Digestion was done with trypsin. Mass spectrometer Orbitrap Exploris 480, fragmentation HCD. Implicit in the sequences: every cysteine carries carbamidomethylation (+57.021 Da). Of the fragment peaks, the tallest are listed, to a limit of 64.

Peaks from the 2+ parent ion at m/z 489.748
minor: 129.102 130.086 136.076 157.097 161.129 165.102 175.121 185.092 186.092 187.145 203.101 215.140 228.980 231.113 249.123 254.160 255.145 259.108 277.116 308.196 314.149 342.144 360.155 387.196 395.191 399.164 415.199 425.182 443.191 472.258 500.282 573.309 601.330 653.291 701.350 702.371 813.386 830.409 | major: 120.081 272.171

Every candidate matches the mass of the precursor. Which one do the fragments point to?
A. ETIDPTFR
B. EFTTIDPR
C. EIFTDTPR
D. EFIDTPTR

EFTTIDPR (B). Matched fragment ions of the b and y series: 1 for A, 7 for B, 2 for C and 3 for D.

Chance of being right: 99%
Peak identities:
imm. F 120.08
y1 175.12
internal TT-18 185.09
internal TI-28 187.15
internal TT 203.10
internal TI 215.14
a2 249.12
y2-18 254.16
y2-17 255.15
b2-18 259.11
y2 272.17
b2 277.12
b3-18 360.16
y3 387.20
y4 500.28
y5 601.33
y6 702.37